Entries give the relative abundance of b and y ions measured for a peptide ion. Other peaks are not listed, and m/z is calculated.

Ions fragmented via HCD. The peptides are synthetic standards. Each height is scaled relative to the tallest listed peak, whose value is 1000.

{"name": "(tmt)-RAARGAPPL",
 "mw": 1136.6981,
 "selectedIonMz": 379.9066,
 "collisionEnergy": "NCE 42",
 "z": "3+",
 "data": [
  {"mz": 193.639, "intensity": 244, "annotation": "b1^2"},
  {"mz": 229.155, "intensity": 978, "annotation": "y2"},
  {"mz": 264.676, "intensity": 244, "annotation": "b3^2"},
  {"mz": 326.207, "intensity": 200, "annotation": "y3"},
  {"mz": 342.727, "intensity": 489, "annotation": "b4^2"},
  {"mz": 371.238, "intensity": 1000, "annotation": "b5^2"},
  {"mz": 406.756, "intensity": 289, "annotation": "b6^2"},
  {"mz": 528.346, "intensity": 222, "annotation": "b3"},
  {"mz": 610.367, "intensity": 133, "annotation": "y6"},
  {"mz": 741.468, "intensity": 67, "annotation": "b5"}
]}

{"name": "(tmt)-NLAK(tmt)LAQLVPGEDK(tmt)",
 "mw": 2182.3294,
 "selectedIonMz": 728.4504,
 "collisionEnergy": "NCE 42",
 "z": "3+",
 "data": [
  {"mz": 344.213, "intensity": 190, "annotation": "b1"},
  {"mz": 376.276, "intensity": 530, "annotation": "y1"},
  {"mz": 387.713, "intensity": 70, "annotation": "y5^2"},
  {"mz": 443.300, "intensity": 230, "annotation": "b4^2"},
  {"mz": 457.297, "intensity": 110, "annotation": "b2"},
  {"mz": 491.303, "intensity": 110, "annotation": "y2"},
  {"mz": 499.842, "intensity": 260, "annotation": "b5^2"},
  {"mz": 528.334, "intensity": 110, "annotation": "b3"},
  {"mz": 535.360, "intensity": 460, "annotation": "b6^2"},
  {"mz": 599.390, "intensity": 1000, "annotation": "b7^2"},
  {"mz": 620.345, "intensity": 50, "annotation": "y3"},
  {"mz": 655.932, "intensity": 240, "annotation": "b8^2"},
  {"mz": 677.367, "intensity": 150, "annotation": "y4"},
  {"mz": 705.466, "intensity": 40, "annotation": "b9^2"},
  {"mz": 774.419, "intensity": 600, "annotation": "y5"},
  {"mz": 873.488, "intensity": 50, "annotation": "y6"},
  {"mz": 885.592, "intensity": 50, "annotation": "b4"},
  {"mz": 986.572, "intensity": 10, "annotation": "y7"},
  {"mz": 998.676, "intensity": 30, "annotation": "b5"},
  {"mz": 1069.713, "intensity": 30, "annotation": "b6"},
  {"mz": 1197.772, "intensity": 40, "annotation": "b7"},
  {"mz": 1310.856, "intensity": 20, "annotation": "b8"}
]}

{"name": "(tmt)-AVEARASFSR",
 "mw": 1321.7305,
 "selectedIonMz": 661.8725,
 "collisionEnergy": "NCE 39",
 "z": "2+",
 "data": [
  {"mz": 175.119, "intensity": 1000, "annotation": "y1"},
  {"mz": 262.151, "intensity": 100, "annotation": "y2"},
  {"mz": 301.207, "intensity": 660, "annotation": "b1"},
  {"mz": 378.732, "intensity": 90, "annotation": "b5^2"},
  {"mz": 397.717, "intensity": 340, "annotation": "y7^2"},
  {"mz": 400.276, "intensity": 340, "annotation": "b2"},
  {"mz": 409.219, "intensity": 110, "annotation": "y3"},
  {"mz": 457.766, "intensity": 70, "annotation": "b7^2"},
  {"mz": 462.238, "intensity": 60, "annotation": "y8^2"},
  {"mz": 496.251, "intensity": 70, "annotation": "y4"},
  {"mz": 511.773, "intensity": 60, "annotation": "y9^2"},
  {"mz": 529.318, "intensity": 790, "annotation": "b3"},
  {"mz": 531.301, "intensity": 70, "annotation": "b8^2"},
  {"mz": 567.289, "intensity": 310, "annotation": "y5"},
  {"mz": 574.817, "intensity": 510, "annotation": "b9^2"},
  {"mz": 600.355, "intensity": 130, "annotation": "b4"},
  {"mz": 756.457, "intensity": 110, "annotation": "b5"},
  {"mz": 794.427, "intensity": 240, "annotation": "y7"},
  {"mz": 923.469, "intensity": 80, "annotation": "y8"},
  {"mz": 1022.538, "intensity": 50, "annotation": "y9"},
  {"mz": 1148.626, "intensity": 310, "annotation": "b9"}
]}

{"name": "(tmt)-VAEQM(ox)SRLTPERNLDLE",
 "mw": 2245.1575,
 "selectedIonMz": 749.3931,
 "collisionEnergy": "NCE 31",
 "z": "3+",
 "data": [
  {"mz": 329.239, "intensity": 250, "annotation": "b1"},
  {"mz": 524.276, "intensity": 250, "annotation": "b7^2"},
  {"mz": 529.318, "intensity": 500, "annotation": "b3"},
  {"mz": 631.342, "intensity": 250, "annotation": "b9^2"},
  {"mz": 744.390, "intensity": 1000, "annotation": "b11^2"},
  {"mz": 985.495, "intensity": 500, "annotation": "y8"}
]}

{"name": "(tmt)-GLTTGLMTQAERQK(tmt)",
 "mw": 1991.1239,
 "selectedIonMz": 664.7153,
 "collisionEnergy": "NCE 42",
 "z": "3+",
 "data": [
  {"mz": 287.192, "intensity": 620, "annotation": "b1"},
  {"mz": 330.721, "intensity": 280, "annotation": "y3^2"},
  {"mz": 376.276, "intensity": 880, "annotation": "y1"},
  {"mz": 395.243, "intensity": 30, "annotation": "y4^2"},
  {"mz": 400.276, "intensity": 450, "annotation": "b2"},
  {"mz": 430.761, "intensity": 60, "annotation": "y5^2"},
  {"mz": 494.790, "intensity": 60, "annotation": "y6^2"},
  {"mz": 501.323, "intensity": 290, "annotation": "b3"},
  {"mz": 504.334, "intensity": 430, "annotation": "y2"},
  {"mz": 545.314, "intensity": 70, "annotation": "y7^2"},
  {"mz": 602.371, "intensity": 200, "annotation": "b4"},
  {"mz": 610.835, "intensity": 50, "annotation": "y8^2"},
  {"mz": 659.393, "intensity": 1000, "annotation": "b5"},
  {"mz": 667.377, "intensity": 30, "annotation": "y9^2"},
  {"mz": 695.887, "intensity": 110, "annotation": "y10^2"},
  {"mz": 744.906, "intensity": 70, "annotation": "b12^2"},
  {"mz": 746.411, "intensity": 90, "annotation": "y11^2"},
  {"mz": 772.477, "intensity": 780, "annotation": "b6"},
  {"mz": 789.478, "intensity": 30, "annotation": "y4"},
  {"mz": 796.935, "intensity": 180, "annotation": "y12^2"},
  {"mz": 853.477, "intensity": 60, "annotation": "y13^2"},
  {"mz": 860.515, "intensity": 80, "annotation": "y5"},
  {"mz": 903.517, "intensity": 200, "annotation": "b7"},
  {"mz": 988.574, "intensity": 70, "annotation": "y6"},
  {"mz": 1004.565, "intensity": 70, "annotation": "b8"},
  {"mz": 1089.621, "intensity": 130, "annotation": "y7"},
  {"mz": 1132.623, "intensity": 40, "annotation": "b9"},
  {"mz": 1203.661, "intensity": 60, "annotation": "b10"},
  {"mz": 1220.662, "intensity": 110, "annotation": "y8"},
  {"mz": 1332.703, "intensity": 30, "annotation": "b11"},
  {"mz": 1333.746, "intensity": 40, "annotation": "y9"},
  {"mz": 1390.767, "intensity": 80, "annotation": "y10"},
  {"mz": 1491.815, "intensity": 50, "annotation": "y11"}
]}

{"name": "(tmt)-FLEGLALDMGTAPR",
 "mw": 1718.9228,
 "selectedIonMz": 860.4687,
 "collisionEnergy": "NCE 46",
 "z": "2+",
 "data": [
  {"mz": 175.119, "intensity": 396, "annotation": "y1"},
  {"mz": 272.172, "intensity": 417, "annotation": "y2"},
  {"mz": 343.209, "intensity": 154, "annotation": "y3"},
  {"mz": 377.239, "intensity": 1000, "annotation": "b1"},
  {"mz": 444.257, "intensity": 33, "annotation": "y4"},
  {"mz": 490.323, "intensity": 363, "annotation": "b2"},
  {"mz": 501.278, "intensity": 99, "annotation": "y5"},
  {"mz": 619.365, "intensity": 396, "annotation": "b3"},
  {"mz": 632.318, "intensity": 868, "annotation": "y6"},
  {"mz": 676.387, "intensity": 648, "annotation": "b4"},
  {"mz": 747.345, "intensity": 66, "annotation": "y7"},
  {"mz": 789.471, "intensity": 483, "annotation": "b5"},
  {"mz": 860.508, "intensity": 319, "annotation": "b6"},
  {"mz": 931.467, "intensity": 55, "annotation": "y9"},
  {"mz": 973.592, "intensity": 44, "annotation": "b7"},
  {"mz": 1044.551, "intensity": 22, "annotation": "y10"},
  {"mz": 1088.619, "intensity": 176, "annotation": "b8"},
  {"mz": 1101.572, "intensity": 77, "annotation": "y11"},
  {"mz": 1230.615, "intensity": 33, "annotation": "y12"},
  {"mz": 1343.699, "intensity": 22, "annotation": "y13"}
]}

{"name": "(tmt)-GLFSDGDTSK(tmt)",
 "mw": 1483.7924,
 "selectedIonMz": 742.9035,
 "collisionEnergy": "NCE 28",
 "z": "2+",
 "data": [
  {"mz": 287.192, "intensity": 460, "annotation": "b1"},
  {"mz": 376.276, "intensity": 340, "annotation": "y1"},
  {"mz": 400.276, "intensity": 610, "annotation": "b2"},
  {"mz": 463.308, "intensity": 270, "annotation": "y2"},
  {"mz": 547.344, "intensity": 380, "annotation": "b3"},
  {"mz": 564.355, "intensity": 920, "annotation": "y3"},
  {"mz": 634.376, "intensity": 190, "annotation": "b4"},
  {"mz": 679.382, "intensity": 70, "annotation": "y4"},
  {"mz": 736.404, "intensity": 920, "annotation": "y5"},
  {"mz": 749.403, "intensity": 1000, "annotation": "b5"},
  {"mz": 806.425, "intensity": 70, "annotation": "b6"},
  {"mz": 851.431, "intensity": 210, "annotation": "y6"},
  {"mz": 921.452, "intensity": 830, "annotation": "b7"},
  {"mz": 938.463, "intensity": 350, "annotation": "y7"},
  {"mz": 1022.499, "intensity": 110, "annotation": "b8"},
  {"mz": 1085.531, "intensity": 330, "annotation": "y8"},
  {"mz": 1109.531, "intensity": 100, "annotation": "b9"},
  {"mz": 1198.615, "intensity": 90, "annotation": "y9"}
]}

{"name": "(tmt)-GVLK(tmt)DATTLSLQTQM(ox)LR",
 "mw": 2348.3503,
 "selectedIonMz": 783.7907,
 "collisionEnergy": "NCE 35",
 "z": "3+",
 "data": [
  {"mz": 175.119, "intensity": 220, "annotation": "y1"},
  {"mz": 287.192, "intensity": 70, "annotation": "b1"},
  {"mz": 288.203, "intensity": 70, "annotation": "y2"},
  {"mz": 386.260, "intensity": 110, "annotation": "b2"},
  {"mz": 428.805, "intensity": 100, "annotation": "b4^2"},
  {"mz": 435.238, "intensity": 20, "annotation": "y3"},
  {"mz": 486.318, "intensity": 1000, "annotation": "b5^2"},
  {"mz": 521.837, "intensity": 180, "annotation": "b6^2"},
  {"mz": 572.361, "intensity": 250, "annotation": "b7^2"},
  {"mz": 622.884, "intensity": 320, "annotation": "b8^2"},
  {"mz": 664.345, "intensity": 40, "annotation": "y5"},
  {"mz": 679.426, "intensity": 260, "annotation": "b9^2"},
  {"mz": 722.942, "intensity": 370, "annotation": "b10^2"},
  {"mz": 779.484, "intensity": 150, "annotation": "b11^2"},
  {"mz": 792.403, "intensity": 40, "annotation": "y6"},
  {"mz": 843.514, "intensity": 250, "annotation": "b12^2"},
  {"mz": 894.038, "intensity": 140, "annotation": "b13^2"},
  {"mz": 905.487, "intensity": 30, "annotation": "y7"},
  {"mz": 926.014, "intensity": 20, "annotation": "y14^2"},
  {"mz": 958.067, "intensity": 70, "annotation": "b14^2"},
  {"mz": 971.629, "intensity": 30, "annotation": "b5"},
  {"mz": 982.556, "intensity": 30, "annotation": "y15^2"},
  {"mz": 992.519, "intensity": 90, "annotation": "y8"},
  {"mz": 1031.585, "intensity": 30, "annotation": "b15^2"},
  {"mz": 1088.127, "intensity": 50, "annotation": "b16^2"},
  {"mz": 1105.603, "intensity": 40, "annotation": "y9"},
  {"mz": 1206.651, "intensity": 40, "annotation": "y10"},
  {"mz": 1307.699, "intensity": 30, "annotation": "y11"},
  {"mz": 1378.736, "intensity": 70, "annotation": "y12"},
  {"mz": 1444.878, "intensity": 20, "annotation": "b10"}
]}

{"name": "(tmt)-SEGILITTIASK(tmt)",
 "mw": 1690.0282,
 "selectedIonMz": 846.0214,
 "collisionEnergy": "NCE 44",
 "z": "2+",
 "data": [
  {"mz": 317.202, "intensity": 260, "annotation": "b1"},
  {"mz": 376.276, "intensity": 310, "annotation": "y1"},
  {"mz": 446.245, "intensity": 410, "annotation": "b2"},
  {"mz": 463.308, "intensity": 370, "annotation": "y2"},
  {"mz": 503.266, "intensity": 950, "annotation": "b3"},
  {"mz": 534.345, "intensity": 360, "annotation": "y3"},
  {"mz": 616.350, "intensity": 1000, "annotation": "b4"},
  {"mz": 647.429, "intensity": 120, "annotation": "y4"},
  {"mz": 729.434, "intensity": 740, "annotation": "b5"},
  {"mz": 748.477, "intensity": 100, "annotation": "y5"},
  {"mz": 842.518, "intensity": 250, "annotation": "b6"},
  {"mz": 849.524, "intensity": 160, "annotation": "y6"},
  {"mz": 943.566, "intensity": 80, "annotation": "b7"},
  {"mz": 962.608, "intensity": 60, "annotation": "y7"},
  {"mz": 1044.614, "intensity": 40, "annotation": "b8"},
  {"mz": 1075.692, "intensity": 30, "annotation": "y8"},
  {"mz": 1228.735, "intensity": 20, "annotation": "b10"}
]}

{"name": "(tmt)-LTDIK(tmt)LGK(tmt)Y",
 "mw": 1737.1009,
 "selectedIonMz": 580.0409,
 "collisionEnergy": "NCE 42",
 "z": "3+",
 "data": [
  {"mz": 182.081, "intensity": 10, "annotation": "y1"},
  {"mz": 343.254, "intensity": 260, "annotation": "b1"},
  {"mz": 444.302, "intensity": 80, "annotation": "b2"},
  {"mz": 515.339, "intensity": 140, "annotation": "b5^2"},
  {"mz": 533.855, "intensity": 110, "annotation": "y5^2"},
  {"mz": 539.339, "intensity": 100, "annotation": "y2"},
  {"mz": 559.329, "intensity": 1000, "annotation": "b3"},
  {"mz": 571.881, "intensity": 60, "annotation": "b6^2"},
  {"mz": 590.397, "intensity": 540, "annotation": "y6^2"},
  {"mz": 596.361, "intensity": 440, "annotation": "y3"},
  {"mz": 600.392, "intensity": 50, "annotation": "b7^2"},
  {"mz": 647.910, "intensity": 80, "annotation": "y7^2"},
  {"mz": 672.413, "intensity": 160, "annotation": "b4"},
  {"mz": 698.434, "intensity": 200, "annotation": "y8^2"},
  {"mz": 709.445, "intensity": 540, "annotation": "y4"},
  {"mz": 1029.671, "intensity": 30, "annotation": "b5"},
  {"mz": 1066.703, "intensity": 40, "annotation": "y5"}
]}

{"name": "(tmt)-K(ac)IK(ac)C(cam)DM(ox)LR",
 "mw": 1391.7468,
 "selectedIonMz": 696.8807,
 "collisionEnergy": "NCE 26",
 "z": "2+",
 "data": [
  {"mz": 175.119, "intensity": 360, "annotation": "y1"},
  {"mz": 288.203, "intensity": 90, "annotation": "y2"},
  {"mz": 400.276, "intensity": 600, "annotation": "b1"},
  {"mz": 422.252, "intensity": 20, "annotation": "b4^2"},
  {"mz": 435.238, "intensity": 1000, "annotation": "y3"},
  {"mz": 479.765, "intensity": 170, "annotation": "b5^2"},
  {"mz": 513.360, "intensity": 280, "annotation": "b2"},
  {"mz": 550.265, "intensity": 50, "annotation": "y4"},
  {"mz": 553.283, "intensity": 260, "annotation": "b6^2"},
  {"mz": 609.825, "intensity": 30, "annotation": "b7^2"},
  {"mz": 683.465, "intensity": 270, "annotation": "b3"},
  {"mz": 710.296, "intensity": 90, "annotation": "y5"},
  {"mz": 843.496, "intensity": 80, "annotation": "b4"},
  {"mz": 880.402, "intensity": 130, "annotation": "y6"},
  {"mz": 958.523, "intensity": 710, "annotation": "b5"},
  {"mz": 993.486, "intensity": 230, "annotation": "y7"},
  {"mz": 1105.558, "intensity": 90, "annotation": "b6"},
  {"mz": 1218.642, "intensity": 100, "annotation": "b7"}
]}